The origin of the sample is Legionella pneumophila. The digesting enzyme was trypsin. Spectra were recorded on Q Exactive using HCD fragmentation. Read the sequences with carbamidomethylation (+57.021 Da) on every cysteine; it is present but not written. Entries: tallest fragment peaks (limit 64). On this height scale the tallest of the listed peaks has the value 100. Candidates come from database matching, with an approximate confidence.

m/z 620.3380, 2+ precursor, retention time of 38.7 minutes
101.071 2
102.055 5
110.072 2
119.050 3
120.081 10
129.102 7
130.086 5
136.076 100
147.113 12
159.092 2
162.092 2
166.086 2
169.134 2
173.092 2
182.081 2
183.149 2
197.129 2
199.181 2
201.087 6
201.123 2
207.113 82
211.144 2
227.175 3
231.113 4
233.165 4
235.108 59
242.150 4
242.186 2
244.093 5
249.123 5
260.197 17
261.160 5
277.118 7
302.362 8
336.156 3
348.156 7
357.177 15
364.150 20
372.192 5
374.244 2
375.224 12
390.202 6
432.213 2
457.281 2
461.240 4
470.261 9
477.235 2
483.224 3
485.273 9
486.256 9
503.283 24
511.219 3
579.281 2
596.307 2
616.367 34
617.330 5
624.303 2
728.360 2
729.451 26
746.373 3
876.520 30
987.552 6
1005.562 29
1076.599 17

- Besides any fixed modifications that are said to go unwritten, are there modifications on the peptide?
  No, none to report.

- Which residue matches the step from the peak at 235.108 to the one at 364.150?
  With a residue mass of 129.043, glutamate (E) matches the gap of 129.042.

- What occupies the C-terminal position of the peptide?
  Lysine, i.e. K.

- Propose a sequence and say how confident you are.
  YAEFLIQDIK, very strong, 99%

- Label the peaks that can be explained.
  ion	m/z
imm(Y)	136.076
a2	207.113
b2	235.108
y5	616.367
y7	876.520
y8	1005.562
y6	729.451
y4	503.283
b3	364.150
y2	260.197
y9	1076.599
IQD internal	357.177
y3	375.224
y1	147.113
imm(F)	120.081
LIQD internal	470.261
y4-H2O	485.273
y4-NH3	486.256
y1-H2O	129.102
EF internal	277.118
AEF internal	348.156
y8-H2O	987.552
EFL internal	390.202
AE internal	201.087
EF-CO internal	249.123
y1-NH3	130.086
QD internal	244.093
imm(E)	102.055
FL internal	261.160
EFL-H2O internal	372.192
AEFL internal	461.240
IQ internal	242.150
FL-CO internal	233.165
b4	511.219
a4	483.224
LI internal	227.175
a3	336.156
LI-CO internal	199.181
AE-CO internal	173.092
a5	596.307
b5	624.303
imm(Q)	101.071
y2-H2O	242.186
FLI internal	374.244

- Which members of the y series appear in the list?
  y1, y2, y3, y4, y5, y6, y7, y8 and y9.

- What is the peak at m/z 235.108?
  Ion b2 is the peak at m/z 235.108: the first 2 residues (YA), charge 1+.

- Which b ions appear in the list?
  b2, b3, b4 and b5.